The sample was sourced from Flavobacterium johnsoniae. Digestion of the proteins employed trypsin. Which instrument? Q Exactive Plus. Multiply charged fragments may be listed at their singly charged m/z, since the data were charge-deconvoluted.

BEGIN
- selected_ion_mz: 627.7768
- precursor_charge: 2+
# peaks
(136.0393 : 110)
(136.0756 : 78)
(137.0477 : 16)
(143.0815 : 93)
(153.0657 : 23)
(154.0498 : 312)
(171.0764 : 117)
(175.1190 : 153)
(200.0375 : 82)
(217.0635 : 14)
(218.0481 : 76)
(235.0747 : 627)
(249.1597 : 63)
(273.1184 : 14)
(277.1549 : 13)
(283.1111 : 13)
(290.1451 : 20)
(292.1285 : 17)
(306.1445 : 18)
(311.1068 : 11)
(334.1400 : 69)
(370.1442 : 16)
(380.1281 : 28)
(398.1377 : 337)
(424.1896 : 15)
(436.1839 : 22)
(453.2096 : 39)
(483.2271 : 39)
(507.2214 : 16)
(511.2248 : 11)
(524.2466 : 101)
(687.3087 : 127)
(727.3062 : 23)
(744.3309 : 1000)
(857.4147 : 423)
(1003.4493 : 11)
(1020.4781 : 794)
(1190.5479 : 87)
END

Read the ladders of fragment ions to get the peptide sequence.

Charge 2+ and m/z 627.7768 put the neutral mass of the precursor at 1253.539 Da.

y fragments, read from the C-terminus, starting with one water and one proton (19.018):
y1 175.1190: +156.1012 = R
y2 290.1451: +115.0261 = D
y3 453.2096: +163.0645 = Y
y4 524.2466: +71.0370 = A
y5 687.3087: +163.0621 = Y
y6 744.3309: +57.0222 = G
y7 857.4147: +113.0838 = L/I
y8 1020.4781: +163.0634 = Y
End of the y ladder to MH+: 234.07 = a gap that fits C + M, or M(+15.99) + S (order open)

b ladder (N-terminus first), start = proton (1.007):
b2 235.0747: +234.0674 = a gap that fits C + M, or M(+15.99) + S (order open)
b3 398.1377: +163.0630 = Y
b4 511.2248: +113.0871 = L/I

That gives <234.0674>YLGYAYDR; these steps do not settle the rest. Each L may be isoleucine.

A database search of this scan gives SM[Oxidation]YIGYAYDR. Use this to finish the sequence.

234.0674: SM[Oxidation], 234.067 by calculation
Whole peptide: calculated 1253.539 Da, measured 1253.539.

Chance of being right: 0.99
What each peak is: imm(Y) = 136.0756, b2-CH4SO = 171.0764, y1 = 175.1190, b2-H2O = 217.0635, b2 = 235.0747, YI-CO internal = 249.1597, y2-NH3 = 273.1184, YI internal = 277.1549, M[Oxidation]Y-CO internal = 283.1111, y2 = 290.1451, GYA internal = 292.1285, M[Oxidation]Y internal = 311.1068, b3-CH4SO = 334.1400, a3 = 370.1442, b3-H2O = 380.1281, b3 = 398.1377, M[Oxidation]YI internal = 424.1896, y3-NH3 = 436.1839, y3 = 453.2096, a4 = 483.2271, y4-NH3 = 507.2214, b4 = 511.2248, y4 = 524.2466, y5 = 687.3087, y6-NH3 = 727.3062, y6 = 744.3309, y7 = 857.4147, y8-NH3 = 1003.4493, y8 = 1020.4781